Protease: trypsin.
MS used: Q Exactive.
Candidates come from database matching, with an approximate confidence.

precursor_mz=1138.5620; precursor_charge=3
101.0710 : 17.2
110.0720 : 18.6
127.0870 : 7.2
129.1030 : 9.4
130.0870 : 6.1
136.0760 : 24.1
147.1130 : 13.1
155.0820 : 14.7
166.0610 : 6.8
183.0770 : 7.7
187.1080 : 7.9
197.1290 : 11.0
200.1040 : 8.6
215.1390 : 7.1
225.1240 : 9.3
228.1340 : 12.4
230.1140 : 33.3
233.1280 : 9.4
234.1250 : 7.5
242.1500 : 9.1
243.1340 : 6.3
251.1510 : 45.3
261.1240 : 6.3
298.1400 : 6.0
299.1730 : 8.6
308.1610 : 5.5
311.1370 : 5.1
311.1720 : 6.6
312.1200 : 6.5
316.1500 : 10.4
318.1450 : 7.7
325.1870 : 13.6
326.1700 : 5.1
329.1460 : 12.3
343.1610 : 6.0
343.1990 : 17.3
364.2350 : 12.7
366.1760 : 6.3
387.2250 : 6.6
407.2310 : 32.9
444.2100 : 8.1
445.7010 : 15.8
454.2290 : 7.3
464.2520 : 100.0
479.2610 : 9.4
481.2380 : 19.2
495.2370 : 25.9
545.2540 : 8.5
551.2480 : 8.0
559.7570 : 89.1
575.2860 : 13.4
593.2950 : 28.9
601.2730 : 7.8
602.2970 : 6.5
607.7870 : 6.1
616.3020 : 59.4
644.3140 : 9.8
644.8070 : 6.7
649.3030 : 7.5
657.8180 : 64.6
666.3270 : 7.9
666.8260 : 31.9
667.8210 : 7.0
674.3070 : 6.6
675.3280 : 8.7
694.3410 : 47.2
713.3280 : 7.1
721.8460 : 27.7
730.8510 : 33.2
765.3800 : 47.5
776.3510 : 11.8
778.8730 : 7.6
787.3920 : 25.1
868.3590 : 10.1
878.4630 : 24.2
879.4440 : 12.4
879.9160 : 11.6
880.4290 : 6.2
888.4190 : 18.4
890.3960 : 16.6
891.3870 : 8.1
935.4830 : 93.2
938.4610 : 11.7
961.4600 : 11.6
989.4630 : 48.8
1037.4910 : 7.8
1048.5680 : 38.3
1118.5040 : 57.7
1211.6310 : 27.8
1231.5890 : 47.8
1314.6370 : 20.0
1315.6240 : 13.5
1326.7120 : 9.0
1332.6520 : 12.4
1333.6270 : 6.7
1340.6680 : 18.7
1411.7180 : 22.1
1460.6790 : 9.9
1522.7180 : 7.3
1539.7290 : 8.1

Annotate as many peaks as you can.
101.0710: Q immonium
110.0720: H immonium
127.0870: int. GP-CO
129.1030: y1-H2O
130.0870: y1-NH3
136.0760: Y immonium
147.1130: y1
155.0820: int. GP
197.1290: int. LT-H2O
200.1040: int. QA
215.1390: int. LT
225.1240: int. EL-H2O
228.1340: int. VQ
230.1140: int. TQ
233.1280: int. PY-CO
242.1500: int. QL
243.1340: int. EL
251.1510: b2
261.1240: int. PY
298.1400: int. LSD-H2O
299.1730: int. VQA
311.1370: int. QAE-H2O
316.1500: int. LSD
318.1450: int. GPY
325.1870: int. LTQ-H2O
329.1460: int. QAE
343.1610: int. NVE
343.1990: int. LTQ
364.2350: b3
366.1760: int. HLD
407.2310: y3
444.2100: int. QLSD
445.7010: b7 2+
464.2520: y4
479.2610: b4
495.2370: b8 2+
551.2480: b9-NH3 2+
559.7570: b9 2+
575.2860: y5-H2O
593.2950: y5
607.7870: b10-NH3 2+
616.3020: b10 2+
657.8180: b11-H2O 2+
666.8260: b11 2+
694.3410: y6
721.8460: b12-H2O 2+
730.8510: b12 2+
765.3800: y7
776.3510: b6
778.8730: b13-NH3 2+
787.3920: b13 2+
878.4630: y8
879.9160: b15-NH3 2+
888.4190: b15 2+
890.3960: b7
935.4830: y9
989.4630: b8
1048.5680: y10
1118.5040: b9
1211.6310: y11
1231.5890: b10
1314.6370: b11-H2O
1315.6240: b11-NH3
1332.6520: b11
1340.6680: y12
1411.7180: y13

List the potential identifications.
1) LHLDHC[Carbamidomethyl]NVELTQLSDVQAEYLGLATEGPYK, probability 99%

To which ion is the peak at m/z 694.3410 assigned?
The m/z 694.3410 peak is y6, meaning the last 6 residues (TEGPYK), charge 1+.

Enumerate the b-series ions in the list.
b2, b3, b4, b6, b7, b8, b9, b10, b11, b12, b13 and b15.

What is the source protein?
Adenosylhomocysteinase (cys-18, V5INR2), residues 414 to 443.

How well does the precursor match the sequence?
Since the calculated m/z is 1138.5609, the error works out to +1.0 ppm.